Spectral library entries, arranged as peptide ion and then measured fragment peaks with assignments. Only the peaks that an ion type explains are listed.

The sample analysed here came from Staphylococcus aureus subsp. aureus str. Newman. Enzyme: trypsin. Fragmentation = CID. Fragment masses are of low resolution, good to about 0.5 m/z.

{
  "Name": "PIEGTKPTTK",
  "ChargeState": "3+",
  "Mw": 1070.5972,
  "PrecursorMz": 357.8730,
  "moz": [431.32, 446.29, 487.77, 351.94, 349.20, 129.06, 183.13, 340.14, 223.57, 480.21, 211.12, 366.72, 304.88, 454.37, 428.30, 498.26, 463.34, 478.98, 447.32, 147.17, 413.14, 626.37, 397.20, 248.23, 481.26, 627.40, 429.28],
  "I": [100, 96, 74, 64, 51, 48, 47, 43, 42, 24, 24, 22, 22, 21, 19, 18, 17, 15, 15, 11, 11, 8, 6, 5, 4, 3, 3],
  "label": ["y8(2+)", "y4", "y9(2+)", "precursor-H2O(3+)", "y3", "y1-H2O", "a2", "b3", "y4(2+)", "b5-H2O", "b2", "y7(2+)", "b6-H2O(2+)", "b9-H2O(2+)", "y4-H2O", "b5", "b9(2+)", "y9-H2O(2+)", "y4 iso1", "y1", "b8(2+)", "b6", "b4", "y2", "b5-H2O iso1", "b6 iso1", "y4-H2O iso1"]
}
Chance of being right: 99%